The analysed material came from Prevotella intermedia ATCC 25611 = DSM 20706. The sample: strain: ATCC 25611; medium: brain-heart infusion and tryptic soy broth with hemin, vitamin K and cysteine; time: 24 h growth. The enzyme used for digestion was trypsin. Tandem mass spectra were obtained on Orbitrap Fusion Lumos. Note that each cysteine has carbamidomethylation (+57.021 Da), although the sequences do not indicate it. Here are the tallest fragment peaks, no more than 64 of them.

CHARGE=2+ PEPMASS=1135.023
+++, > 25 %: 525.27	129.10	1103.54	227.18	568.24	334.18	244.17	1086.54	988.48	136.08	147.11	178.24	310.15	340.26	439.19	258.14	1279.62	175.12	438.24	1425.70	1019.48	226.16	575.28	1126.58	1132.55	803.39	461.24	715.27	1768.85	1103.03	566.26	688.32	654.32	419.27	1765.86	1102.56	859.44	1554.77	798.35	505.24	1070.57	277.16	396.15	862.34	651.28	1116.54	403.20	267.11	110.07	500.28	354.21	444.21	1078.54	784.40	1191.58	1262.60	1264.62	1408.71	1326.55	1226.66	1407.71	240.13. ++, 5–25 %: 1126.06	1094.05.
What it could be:
#1 ATHEEM(ox)FKFIESDLNNAEK, probability 98%
Elemental formula: C98H149N25O35S | Theoretical neutral mass: 2268.0369 Da | Bonds covered: 11 of 18 | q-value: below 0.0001 | Observed mass: 2268.031 Da | Residues whose order the peaks leave open: A1-H3, I10-S12, D13-L14, N16-E18
Fragment matches: 110.07 = imm(H) | 129.10 = y1-H2O | 147.11 = y1 | 258.14 = y2-H2O | 310.15 = b3 | 396.15 = int. HEE | 439.19 = b4 | 444.21 = y4-NH3 | 461.24 = y4 | 568.24 = b5 | 575.28 = y5 | 651.28 = b6-CH4SO | 715.27 = b6 | 798.35 = b7-CH4SO | 803.39 = y7 | 862.34 = b7 | 1103.03 = prec-CH4SO++ | 1103.54 = prec-CH4SO++ M+1 | 1132.55 = y10 | 1262.60 = y11-NH3 | 1279.62 = y11 | 1407.71 = y12 | 1408.71 = y12 M+1 | 1554.77 = y13